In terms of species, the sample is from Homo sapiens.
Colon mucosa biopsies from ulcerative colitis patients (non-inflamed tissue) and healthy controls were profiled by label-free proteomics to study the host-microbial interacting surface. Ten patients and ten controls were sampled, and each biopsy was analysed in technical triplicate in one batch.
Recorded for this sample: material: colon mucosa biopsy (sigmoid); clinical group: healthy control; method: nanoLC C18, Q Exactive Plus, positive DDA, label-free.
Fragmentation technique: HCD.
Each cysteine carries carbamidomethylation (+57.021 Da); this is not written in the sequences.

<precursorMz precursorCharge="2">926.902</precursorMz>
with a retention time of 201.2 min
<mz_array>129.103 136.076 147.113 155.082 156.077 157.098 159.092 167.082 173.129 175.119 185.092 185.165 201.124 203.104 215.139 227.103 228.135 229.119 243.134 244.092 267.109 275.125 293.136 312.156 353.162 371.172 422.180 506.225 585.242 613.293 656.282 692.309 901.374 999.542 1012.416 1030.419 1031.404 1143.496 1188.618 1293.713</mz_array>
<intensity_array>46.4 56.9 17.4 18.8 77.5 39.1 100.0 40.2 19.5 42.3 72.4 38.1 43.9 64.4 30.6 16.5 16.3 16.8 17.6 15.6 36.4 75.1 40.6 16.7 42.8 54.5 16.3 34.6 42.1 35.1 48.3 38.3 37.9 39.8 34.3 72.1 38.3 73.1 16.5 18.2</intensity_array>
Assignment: (pyro)-QEVPSWLENMAYEHH - confident
Molecular formula: C83H113N21O26S
Measured neutral mass: 1851.789 Da
Residues whose order the peaks leave open: Q1-W6, N9-M10
Fragment matches: 159.092 = Imm-W; 156.077 = y1; 275.125 = y2-18; 1143.496 = y9; 185.092 = int. PS; 1030.419 = y8; 136.076 = Imm-Y; 371.172 = int. PSW; 656.282 = y5; 201.124 = int. EV-28; 353.162 = int. PSW-18; 585.242 = y4; 293.136 = y2; 167.082 = int. PS-18; 157.098 = int. PS-28; 692.309 = b6-18; 901.374 = y7; 267.109 = int. EH; 506.225 = b5-18; 1012.416 = y8-18; 215.139 = int. LE-28; 243.134 = int. LE; 229.119 = int. EV; 312.156 = a3; 422.180 = y3; 244.092 = int. EN